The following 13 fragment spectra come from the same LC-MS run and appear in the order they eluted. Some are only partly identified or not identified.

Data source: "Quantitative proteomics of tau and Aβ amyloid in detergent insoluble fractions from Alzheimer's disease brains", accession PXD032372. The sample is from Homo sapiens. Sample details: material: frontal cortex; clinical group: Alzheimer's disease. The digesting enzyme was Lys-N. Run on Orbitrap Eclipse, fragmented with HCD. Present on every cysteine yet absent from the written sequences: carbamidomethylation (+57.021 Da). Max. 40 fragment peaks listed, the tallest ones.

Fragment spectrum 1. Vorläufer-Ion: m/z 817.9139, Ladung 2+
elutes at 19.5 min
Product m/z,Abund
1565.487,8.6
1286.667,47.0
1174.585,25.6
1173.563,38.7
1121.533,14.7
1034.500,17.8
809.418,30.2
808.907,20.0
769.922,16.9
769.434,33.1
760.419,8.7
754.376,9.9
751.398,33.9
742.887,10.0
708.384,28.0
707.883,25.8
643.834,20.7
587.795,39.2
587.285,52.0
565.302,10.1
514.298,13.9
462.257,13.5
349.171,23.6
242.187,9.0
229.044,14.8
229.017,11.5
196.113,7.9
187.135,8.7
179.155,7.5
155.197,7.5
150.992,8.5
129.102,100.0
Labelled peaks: [(349.171, "y3"), (462.257, "y4"), (1034.500, "y10"), (1121.533, "y11"), (514.298, "b5"), (1173.563, "b12"), (587.285, "b12(2+)"), (1286.667, "b13"), (643.834, "b13(2+)"), (707.883, "b14(2+)"), (751.398, "b15(2+)"), (742.887, "b15-NH3(2+)"), (808.907, "precursor-H2O(2+)"), (242.187, "internal-LK"), (708.384, "b14(2+)+i")]
First choice: KGAEKSPTTSADLKSD
Match probability: 90%

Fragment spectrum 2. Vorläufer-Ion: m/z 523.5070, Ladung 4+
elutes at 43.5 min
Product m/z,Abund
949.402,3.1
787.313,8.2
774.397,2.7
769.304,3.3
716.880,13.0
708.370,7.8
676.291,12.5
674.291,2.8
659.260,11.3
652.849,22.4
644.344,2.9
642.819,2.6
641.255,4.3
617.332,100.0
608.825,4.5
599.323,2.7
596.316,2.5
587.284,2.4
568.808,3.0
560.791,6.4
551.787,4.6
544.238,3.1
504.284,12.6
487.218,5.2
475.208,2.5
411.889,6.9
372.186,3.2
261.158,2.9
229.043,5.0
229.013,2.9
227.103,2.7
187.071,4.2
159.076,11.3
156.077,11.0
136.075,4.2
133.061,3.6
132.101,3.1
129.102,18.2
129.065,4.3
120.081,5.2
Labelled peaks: [(132.101, "y1"), (504.284, "y8(2+)"), (568.808, "y9(2+)"), (617.332, "y10(2+)"), (411.889, "y10(3+)"), (652.849, "y11(2+)"), (716.880, "y12(2+)"), (774.397, "y13(2+)"), (372.186, "b3"), (487.218, "b4"), (544.238, "b5"), (659.260, "b6"), (787.313, "b7"), (608.825, "y10-NH3(2+)"), (644.344, "y11-NH3(2+)"), (708.370, "y12-NH3(2+)"), (227.103, "b2-NH3"), (641.255, "b6-H2O"), (769.304, "b7-H2O"), (136.075, "Y immonium")]
First choice: KDQDGDQAPEYRGRTELL
Match probability: 99%

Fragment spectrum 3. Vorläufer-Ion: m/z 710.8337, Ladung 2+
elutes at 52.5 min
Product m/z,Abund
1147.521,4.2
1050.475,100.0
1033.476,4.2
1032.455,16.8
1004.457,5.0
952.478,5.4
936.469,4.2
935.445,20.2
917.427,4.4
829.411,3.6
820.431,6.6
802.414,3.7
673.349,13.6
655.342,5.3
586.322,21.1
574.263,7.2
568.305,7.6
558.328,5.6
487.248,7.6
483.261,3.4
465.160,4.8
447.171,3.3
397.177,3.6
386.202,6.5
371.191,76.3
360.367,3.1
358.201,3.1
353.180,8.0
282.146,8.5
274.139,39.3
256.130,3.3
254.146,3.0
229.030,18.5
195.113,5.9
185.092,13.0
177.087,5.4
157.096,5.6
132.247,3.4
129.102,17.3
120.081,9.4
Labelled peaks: [(177.087, "y2"), (274.139, "y3"), (371.191, "y4"), (386.202, "b4"), (487.248, "b5"), (586.322, "b6"), (673.349, "b7"), (820.431, "b8"), (935.445, "b9"), (1050.475, "b10"), (1147.521, "b11"), (574.263, "b11(2+)"), (256.130, "y3-H2O"), (353.180, "y4-H2O"), (568.305, "b6-H2O"), (655.342, "b7-H2O"), (802.414, "b8-H2O"), (917.427, "b9-H2O"), (1032.455, "b10-H2O"), (157.096, "internal-PS-CO"), (185.092, "internal-PS"), (195.113, "internal-PP"), (282.146, "internal-PPS"), (465.160, "internal-SFDD"), (120.081, "F immonium")]
First choice: KGEATVSFDDPPSA
Match probability: 99%

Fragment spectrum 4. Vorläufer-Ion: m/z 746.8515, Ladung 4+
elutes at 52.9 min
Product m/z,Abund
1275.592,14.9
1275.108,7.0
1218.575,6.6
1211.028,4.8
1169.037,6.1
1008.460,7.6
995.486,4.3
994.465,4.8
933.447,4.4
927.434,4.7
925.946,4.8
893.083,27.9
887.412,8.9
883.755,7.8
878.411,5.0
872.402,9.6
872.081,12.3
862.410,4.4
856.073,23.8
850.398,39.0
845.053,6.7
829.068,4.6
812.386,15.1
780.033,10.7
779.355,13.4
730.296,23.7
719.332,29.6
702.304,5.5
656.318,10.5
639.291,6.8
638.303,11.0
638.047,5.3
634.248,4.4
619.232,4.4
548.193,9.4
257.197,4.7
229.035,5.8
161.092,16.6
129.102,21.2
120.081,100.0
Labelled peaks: [(161.092, "y2"), (257.197, "b2"), (129.102, "b2(2+)"), (779.355, "b19(3+)"), (812.386, "b20(3+)"), (1275.108, "b21(2+)"), (850.398, "b21(3+)"), (893.083, "b22(3+)"), (120.081, "F immonium")]
First choice: KKFEEFQTDM(ox)AAHEERVNEVNQFAA
Match probability: 90%

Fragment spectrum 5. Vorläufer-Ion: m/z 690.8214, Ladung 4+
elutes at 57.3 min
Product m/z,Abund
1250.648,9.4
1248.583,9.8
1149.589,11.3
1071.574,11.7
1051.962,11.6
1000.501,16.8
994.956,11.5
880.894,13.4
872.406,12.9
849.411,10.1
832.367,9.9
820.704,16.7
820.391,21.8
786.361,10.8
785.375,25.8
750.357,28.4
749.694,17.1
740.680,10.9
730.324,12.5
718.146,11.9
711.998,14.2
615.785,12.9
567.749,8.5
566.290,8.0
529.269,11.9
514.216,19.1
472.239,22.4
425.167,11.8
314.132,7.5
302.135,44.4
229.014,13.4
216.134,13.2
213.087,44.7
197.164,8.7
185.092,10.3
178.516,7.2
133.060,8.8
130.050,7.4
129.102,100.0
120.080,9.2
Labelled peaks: [(302.135, "y3"), (514.216, "y5"), (832.367, "y14(2+)"), (880.894, "y15(2+)"), (472.239, "b4"), (785.375, "b7"), (872.406, "b8"), (1000.501, "b9"), (711.998, "b18(3+)"), (749.694, "b19(3+)"), (820.391, "b21(3+)"), (425.167, "internal-PDPD")]
First choice: KIDDPTDSKPEDWDKPEHIPDPDA
Match probability: 90%

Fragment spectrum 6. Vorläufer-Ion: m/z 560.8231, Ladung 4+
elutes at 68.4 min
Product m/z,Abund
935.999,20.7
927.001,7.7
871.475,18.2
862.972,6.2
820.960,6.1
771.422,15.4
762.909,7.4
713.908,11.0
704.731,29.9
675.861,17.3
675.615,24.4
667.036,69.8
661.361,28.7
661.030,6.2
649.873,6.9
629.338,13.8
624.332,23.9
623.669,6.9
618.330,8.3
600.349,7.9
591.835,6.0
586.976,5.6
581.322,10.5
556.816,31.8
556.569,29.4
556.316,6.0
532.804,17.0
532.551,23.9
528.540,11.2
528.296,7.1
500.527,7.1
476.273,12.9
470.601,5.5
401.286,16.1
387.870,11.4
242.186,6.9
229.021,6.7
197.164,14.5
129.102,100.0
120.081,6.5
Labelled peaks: [(401.286, "y3"), (600.349, "y9(2+)"), (649.873, "y10(2+)"), (713.908, "y11(2+)"), (476.273, "y11(3+)"), (771.422, "y12(2+)"), (820.960, "y13(2+)"), (871.475, "y14(2+)"), (581.322, "y14(3+)"), (935.999, "y15(2+)"), (624.332, "y15(3+)"), (667.036, "y16(3+)"), (500.527, "y16(4+)"), (704.731, "y17(3+)"), (242.186, "b2"), (862.972, "b14(2+)"), (591.835, "y9-NH3(2+)"), (762.909, "y12-NH3(2+)"), (927.001, "y15-H2O(2+)"), (556.316, "precursor-H2O(4+)"), (556.569, "precursor-NH3(4+)"), (556.816, "precursor-NH3(4+)+i")]
First choice: KIKETVDQVEELRRDLRI
Match probability: 99%

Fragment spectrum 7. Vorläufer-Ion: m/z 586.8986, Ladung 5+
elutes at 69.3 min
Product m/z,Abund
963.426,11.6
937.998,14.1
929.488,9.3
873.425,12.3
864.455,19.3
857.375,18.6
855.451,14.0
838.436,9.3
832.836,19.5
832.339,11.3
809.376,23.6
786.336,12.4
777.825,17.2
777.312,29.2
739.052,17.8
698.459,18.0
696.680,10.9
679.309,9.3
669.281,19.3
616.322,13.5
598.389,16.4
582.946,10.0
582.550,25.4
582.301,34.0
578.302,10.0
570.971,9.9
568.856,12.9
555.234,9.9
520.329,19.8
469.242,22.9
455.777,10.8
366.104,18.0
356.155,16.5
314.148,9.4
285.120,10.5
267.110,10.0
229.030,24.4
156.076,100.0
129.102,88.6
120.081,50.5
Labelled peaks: [(786.336, "y6"), (857.375, "y7"), (669.281, "y12(2+)"), (777.312, "y14(2+)"), (129.102, "b2(2+)"), (698.459, "b7"), (520.329, "b10(2+)"), (568.856, "b11(2+)"), (832.339, "y15-H2O(2+)"), (832.836, "y15-NH3(2+)"), (120.081, "F immonium")]
First choice: KKTVAGIIVEPIQSEGGDNHASDDFFR
Match probability: 90%

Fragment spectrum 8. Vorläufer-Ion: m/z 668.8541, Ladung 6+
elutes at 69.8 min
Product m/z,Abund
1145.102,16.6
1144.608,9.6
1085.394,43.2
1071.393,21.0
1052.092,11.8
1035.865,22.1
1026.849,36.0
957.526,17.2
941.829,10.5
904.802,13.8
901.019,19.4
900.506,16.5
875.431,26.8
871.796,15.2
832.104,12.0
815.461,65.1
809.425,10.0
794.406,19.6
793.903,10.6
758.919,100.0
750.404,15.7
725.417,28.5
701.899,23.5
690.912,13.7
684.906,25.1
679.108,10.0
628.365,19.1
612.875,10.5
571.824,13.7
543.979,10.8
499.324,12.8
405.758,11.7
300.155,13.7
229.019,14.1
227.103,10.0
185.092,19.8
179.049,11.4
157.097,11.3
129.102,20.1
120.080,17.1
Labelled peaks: [(571.824, "y9(2+)"), (628.365, "y10(2+)"), (701.899, "y11(2+)"), (758.919, "y12(2+)"), (815.461, "y13(2+)"), (543.979, "y13(3+)"), (900.506, "y15(2+)"), (957.526, "y16(2+)"), (1144.608, "y20(2+)"), (871.796, "y23(3+)"), (904.802, "y24(3+)"), (129.102, "b2(2+)"), (499.324, "b4"), (725.417, "b6"), (750.404, "y12-NH3(2+)"), (227.103, "internal-EP"), (120.080, "F immonium"), (1145.102, "y20(2+)+i")]
First choice: KKIEPELDGSAQVTSHDASTNGLINFIKQQREARVQ
Match probability: 90%

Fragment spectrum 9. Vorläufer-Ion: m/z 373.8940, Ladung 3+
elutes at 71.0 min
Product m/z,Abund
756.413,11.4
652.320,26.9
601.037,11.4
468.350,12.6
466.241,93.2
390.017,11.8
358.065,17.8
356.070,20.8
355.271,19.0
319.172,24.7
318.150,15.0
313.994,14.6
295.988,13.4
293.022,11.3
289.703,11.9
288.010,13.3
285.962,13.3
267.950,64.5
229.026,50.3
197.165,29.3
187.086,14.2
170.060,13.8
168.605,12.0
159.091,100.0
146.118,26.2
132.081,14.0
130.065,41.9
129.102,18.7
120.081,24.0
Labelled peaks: [(466.241, "y4"), (652.320, "y5"), (355.271, "b3"), (468.350, "b4"), (318.150, "y5-NH3(2+)"), (120.081, "F immonium"), (159.091, "W immonium")]
First choice: KILIWSGRF
Match probability: 90%

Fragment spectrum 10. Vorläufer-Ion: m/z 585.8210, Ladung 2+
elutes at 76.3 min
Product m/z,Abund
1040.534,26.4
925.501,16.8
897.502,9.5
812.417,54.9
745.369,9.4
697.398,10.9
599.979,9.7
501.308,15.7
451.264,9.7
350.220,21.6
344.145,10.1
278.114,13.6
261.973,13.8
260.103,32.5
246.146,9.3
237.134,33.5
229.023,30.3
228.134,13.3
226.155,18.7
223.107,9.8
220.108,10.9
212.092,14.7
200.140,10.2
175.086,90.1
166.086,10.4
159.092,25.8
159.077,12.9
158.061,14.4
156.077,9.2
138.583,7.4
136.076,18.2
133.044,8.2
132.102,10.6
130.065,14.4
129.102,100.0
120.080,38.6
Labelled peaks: [(132.102, "y1"), (246.146, "y2"), (697.398, "b7"), (812.417, "b8"), (925.501, "b9"), (228.134, "y2-H2O"), (451.264, "b5-H2O"), (897.502, "a9")]
First choice: KVSGPDLDLNL
Match probability: 90%

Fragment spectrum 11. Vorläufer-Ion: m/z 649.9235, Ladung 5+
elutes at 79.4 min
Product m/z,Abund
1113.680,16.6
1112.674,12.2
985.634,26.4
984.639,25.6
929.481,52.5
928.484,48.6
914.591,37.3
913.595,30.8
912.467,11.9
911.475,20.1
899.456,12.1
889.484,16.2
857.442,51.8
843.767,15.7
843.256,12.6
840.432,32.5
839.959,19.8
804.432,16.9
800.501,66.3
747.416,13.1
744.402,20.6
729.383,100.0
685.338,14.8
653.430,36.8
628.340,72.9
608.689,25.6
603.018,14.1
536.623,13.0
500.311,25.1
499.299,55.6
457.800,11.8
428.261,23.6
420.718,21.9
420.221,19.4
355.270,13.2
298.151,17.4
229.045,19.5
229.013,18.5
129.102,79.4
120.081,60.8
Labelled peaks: [(129.102, "b2(2+)"), (747.416, "b14(2+)"), (804.432, "b15(2+)"), (536.623, "b15(3+)"), (889.484, "b17(2+)")]
First choice: KKPRPTRAEGSDVANAVLDGADCIM(ox)LSGETA
Match probability: 60%

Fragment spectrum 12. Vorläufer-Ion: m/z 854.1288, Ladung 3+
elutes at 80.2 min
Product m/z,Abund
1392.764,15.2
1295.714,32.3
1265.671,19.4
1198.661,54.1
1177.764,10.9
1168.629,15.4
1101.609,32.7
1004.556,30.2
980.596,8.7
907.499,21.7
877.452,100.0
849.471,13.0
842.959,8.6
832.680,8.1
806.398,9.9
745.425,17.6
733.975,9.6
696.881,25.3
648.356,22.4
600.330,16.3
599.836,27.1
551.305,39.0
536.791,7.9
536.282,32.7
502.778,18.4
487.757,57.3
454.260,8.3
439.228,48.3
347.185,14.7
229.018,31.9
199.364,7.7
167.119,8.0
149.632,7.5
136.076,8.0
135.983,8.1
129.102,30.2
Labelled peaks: [(907.499, "y9"), (454.260, "y9(2+)"), (1004.556, "y10"), (502.778, "y10(2+)"), (1101.609, "y11"), (551.305, "y11(2+)"), (1198.661, "y12"), (599.836, "y12(2+)"), (1295.714, "y13"), (648.356, "y13(2+)"), (1392.764, "y14"), (696.881, "y14(2+)"), (745.425, "y15(2+)"), (877.452, "b9"), (439.228, "b9(2+)"), (487.757, "b10(2+)"), (536.282, "b11(2+)"), (1168.629, "b12"), (1265.671, "b13")]
First choice: (ac)-AAPEPARAAPPPPPPPPPPPGADRVV
Match probability: 90%

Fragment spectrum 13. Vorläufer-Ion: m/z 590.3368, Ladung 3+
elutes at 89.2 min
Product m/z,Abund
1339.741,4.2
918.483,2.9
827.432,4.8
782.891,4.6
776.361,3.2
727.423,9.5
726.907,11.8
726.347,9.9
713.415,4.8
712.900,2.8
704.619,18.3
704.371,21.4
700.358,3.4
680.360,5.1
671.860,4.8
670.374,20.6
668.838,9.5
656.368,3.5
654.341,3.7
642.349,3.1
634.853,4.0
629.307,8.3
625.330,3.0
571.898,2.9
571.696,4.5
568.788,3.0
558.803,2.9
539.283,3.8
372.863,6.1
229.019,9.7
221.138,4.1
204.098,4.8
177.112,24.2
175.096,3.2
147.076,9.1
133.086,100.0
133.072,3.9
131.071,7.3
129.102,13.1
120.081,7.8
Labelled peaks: [(147.076, "y2"), (204.098, "y3"), (634.853, "b11(2+)"), (1339.741, "b12"), (670.374, "b12(2+)"), (726.907, "b13(2+)"), (120.081, "F immonium")]
First choice: KALESPERPFLAILGGA
Match probability: 90%